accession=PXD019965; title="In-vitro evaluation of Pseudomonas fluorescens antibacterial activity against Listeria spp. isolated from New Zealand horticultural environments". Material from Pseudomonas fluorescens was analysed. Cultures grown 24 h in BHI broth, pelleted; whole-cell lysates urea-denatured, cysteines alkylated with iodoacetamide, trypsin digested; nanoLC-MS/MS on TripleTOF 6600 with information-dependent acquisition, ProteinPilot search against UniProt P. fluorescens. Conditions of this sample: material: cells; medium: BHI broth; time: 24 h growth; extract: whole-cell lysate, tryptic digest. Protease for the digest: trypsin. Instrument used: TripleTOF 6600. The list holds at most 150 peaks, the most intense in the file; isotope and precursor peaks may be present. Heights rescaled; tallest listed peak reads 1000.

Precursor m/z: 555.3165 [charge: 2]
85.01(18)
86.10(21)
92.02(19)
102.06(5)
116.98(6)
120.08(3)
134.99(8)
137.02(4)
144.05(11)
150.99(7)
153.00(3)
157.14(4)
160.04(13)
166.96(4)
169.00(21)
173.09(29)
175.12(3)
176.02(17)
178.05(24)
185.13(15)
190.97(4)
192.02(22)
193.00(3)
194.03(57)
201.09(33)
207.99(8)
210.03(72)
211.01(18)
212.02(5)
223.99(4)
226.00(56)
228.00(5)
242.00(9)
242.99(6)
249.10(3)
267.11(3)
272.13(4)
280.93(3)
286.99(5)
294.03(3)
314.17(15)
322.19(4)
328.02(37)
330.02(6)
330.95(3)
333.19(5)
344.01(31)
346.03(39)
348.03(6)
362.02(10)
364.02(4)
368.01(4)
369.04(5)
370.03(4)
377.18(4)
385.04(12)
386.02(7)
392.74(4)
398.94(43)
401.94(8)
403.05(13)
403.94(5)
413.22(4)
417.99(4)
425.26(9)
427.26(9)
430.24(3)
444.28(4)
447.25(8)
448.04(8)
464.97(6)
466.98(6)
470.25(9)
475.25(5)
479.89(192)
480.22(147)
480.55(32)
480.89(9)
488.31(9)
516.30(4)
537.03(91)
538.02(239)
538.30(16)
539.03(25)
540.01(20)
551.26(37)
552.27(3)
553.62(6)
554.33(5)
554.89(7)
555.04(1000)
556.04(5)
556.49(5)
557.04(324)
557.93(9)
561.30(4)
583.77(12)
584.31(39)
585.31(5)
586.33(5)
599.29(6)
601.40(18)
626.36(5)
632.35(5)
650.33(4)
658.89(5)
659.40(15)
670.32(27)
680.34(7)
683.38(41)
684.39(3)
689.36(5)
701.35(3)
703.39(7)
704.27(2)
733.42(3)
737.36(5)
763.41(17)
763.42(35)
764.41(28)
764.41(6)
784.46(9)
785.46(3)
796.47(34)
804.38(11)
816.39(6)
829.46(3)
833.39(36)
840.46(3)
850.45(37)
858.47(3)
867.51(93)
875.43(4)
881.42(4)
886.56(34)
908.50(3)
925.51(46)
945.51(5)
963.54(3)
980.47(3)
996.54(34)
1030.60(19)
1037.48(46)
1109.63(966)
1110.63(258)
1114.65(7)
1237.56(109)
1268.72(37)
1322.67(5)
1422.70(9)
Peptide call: IAELVHNSVK
Confidence: fairly high
Modifications: none
Molecular formula: C49H84N14O15
Theoretical neutral mass: 1108.6241 Da
Cleavages seen: 6 of 9
Organism: Pseudomonas fluorescens
Observed mass: 1108.618 Da
Order taken from the database: N7-K10
Peak labels: 1109.63 [precursor]; 925.51 [y8]; 683.38 [y6]; 584.31 [y5]; 996.54 [y9]; 796.47 [y7]; 86.10 [Imm-L/I]; 314.17 [b3]; 185.13 [b2]; 427.26 [b4]; 447.25 [y4]; 945.51 [b9-H2O]; 333.19 [y6-H2O++]; 585.31 [y5 M+1]; 684.39 [y6 M+1]